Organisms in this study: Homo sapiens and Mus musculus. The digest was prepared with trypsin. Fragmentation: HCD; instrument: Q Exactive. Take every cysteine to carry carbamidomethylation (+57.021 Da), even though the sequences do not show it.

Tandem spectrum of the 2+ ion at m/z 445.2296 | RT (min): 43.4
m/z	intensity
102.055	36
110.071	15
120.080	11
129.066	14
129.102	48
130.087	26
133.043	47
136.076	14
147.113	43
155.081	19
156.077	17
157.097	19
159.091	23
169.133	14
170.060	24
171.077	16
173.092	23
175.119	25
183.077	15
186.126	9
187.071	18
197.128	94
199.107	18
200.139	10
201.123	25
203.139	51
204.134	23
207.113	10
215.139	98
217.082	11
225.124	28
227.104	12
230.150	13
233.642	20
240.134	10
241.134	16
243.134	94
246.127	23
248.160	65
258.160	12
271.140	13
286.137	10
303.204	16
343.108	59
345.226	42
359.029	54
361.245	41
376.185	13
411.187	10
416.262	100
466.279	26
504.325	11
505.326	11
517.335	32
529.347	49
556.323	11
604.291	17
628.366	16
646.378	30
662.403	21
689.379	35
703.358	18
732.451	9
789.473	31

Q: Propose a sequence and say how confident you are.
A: EACLAGLR, probable

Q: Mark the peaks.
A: a1 (102.055), immonium C(cam) (133.043), a2 (173.092), y1 (175.119), b2-H2O (183.077), b3-H2O (343.108), y3 (345.226), y4 (416.262), y5 (529.347), y6 (689.379)

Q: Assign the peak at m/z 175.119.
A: You are looking at y1 at m/z 175.119, which corresponds to the last residue (R), charge 1+.

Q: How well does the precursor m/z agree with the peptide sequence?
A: Using the theoretical m/z of 445.2316, one obtains an error of -4.6 ppm.

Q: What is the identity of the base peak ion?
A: Identity of m/z 416.262: y4 - the last 4 residues (AGLR), charge 1+.

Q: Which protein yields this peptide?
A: Geranylgeranyl transferase type-1 subunit beta (PGGT1B, P53609, Homo sapiens), residues 145 to 152 (other genes whose proteins hold it: 1).